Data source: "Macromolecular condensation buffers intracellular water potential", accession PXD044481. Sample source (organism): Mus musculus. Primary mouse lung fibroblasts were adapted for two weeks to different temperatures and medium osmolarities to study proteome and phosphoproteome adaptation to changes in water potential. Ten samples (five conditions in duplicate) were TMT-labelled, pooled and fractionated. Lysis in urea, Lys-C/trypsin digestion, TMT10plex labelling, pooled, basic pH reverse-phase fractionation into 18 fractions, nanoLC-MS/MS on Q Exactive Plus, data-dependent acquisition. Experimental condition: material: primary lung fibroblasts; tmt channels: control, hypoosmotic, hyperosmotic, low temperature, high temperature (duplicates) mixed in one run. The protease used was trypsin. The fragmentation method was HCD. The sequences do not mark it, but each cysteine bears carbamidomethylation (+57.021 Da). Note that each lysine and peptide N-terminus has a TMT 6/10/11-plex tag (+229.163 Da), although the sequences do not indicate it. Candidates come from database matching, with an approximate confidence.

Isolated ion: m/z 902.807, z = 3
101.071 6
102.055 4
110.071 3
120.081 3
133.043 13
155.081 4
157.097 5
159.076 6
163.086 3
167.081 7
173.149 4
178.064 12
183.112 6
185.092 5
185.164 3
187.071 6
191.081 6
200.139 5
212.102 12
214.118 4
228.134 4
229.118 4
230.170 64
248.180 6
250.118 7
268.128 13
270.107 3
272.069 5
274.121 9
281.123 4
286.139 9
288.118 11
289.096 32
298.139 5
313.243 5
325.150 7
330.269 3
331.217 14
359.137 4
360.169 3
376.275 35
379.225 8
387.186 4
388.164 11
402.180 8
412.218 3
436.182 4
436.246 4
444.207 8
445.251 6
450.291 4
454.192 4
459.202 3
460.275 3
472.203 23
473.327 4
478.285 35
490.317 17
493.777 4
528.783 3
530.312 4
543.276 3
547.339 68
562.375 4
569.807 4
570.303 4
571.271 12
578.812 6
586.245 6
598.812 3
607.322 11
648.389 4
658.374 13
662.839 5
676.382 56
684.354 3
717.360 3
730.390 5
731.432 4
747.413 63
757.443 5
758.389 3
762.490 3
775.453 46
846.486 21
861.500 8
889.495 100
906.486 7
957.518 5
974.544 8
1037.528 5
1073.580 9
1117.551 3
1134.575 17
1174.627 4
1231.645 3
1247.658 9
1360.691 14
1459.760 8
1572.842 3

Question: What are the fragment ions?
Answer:
101.071 imm. Q
102.055 imm. E
120.081 imm. F
133.043 imm. C(cam)
157.097 internal PS-28
159.076 internal TG
167.081 internal PS-18
185.092 internal PS
187.071 internal GE
200.139 internal QV-28
212.102 internal NP
214.118 internal VN
228.134 internal QV
229.118 internal EV
230.170 whole tag
268.128 internal PST-18
270.107 internal TGE-18
274.121 internal IC
286.139 internal PST
288.118 internal TGE
289.096 internal CQ
331.217 b1
376.275 y1
387.186 internal TGEV
388.164 internal CQV
402.180 internal ICQ
412.218 internal PTVN
450.291 a2
459.202 internal CQVA
460.275 b2-18
472.203 internal PSTGE
478.285 b2
490.317 y2
530.312 y3-17
547.339 y3
571.271 internal PSTGEV
648.389 a4
658.374 b4-18
676.382 b4
730.390 y5-17
747.413 y5
757.443 b5-18
758.389 y12-17^2
775.453 b5
846.486 y6
861.500 a6
889.495 b6
957.518 y7-17
974.544 y7
1073.580 b8
1117.551 y8-17
1134.575 y8
1174.627 b9
1231.645 b10
1247.658 y9
1360.691 b11
1459.760 b12
1572.842 b13

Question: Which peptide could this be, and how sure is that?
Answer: TFPTVNPSTGEVICQVAEGNK (99%)

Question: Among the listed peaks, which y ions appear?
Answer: y1, y2, y3, y5, y6, y7, y8 and y9.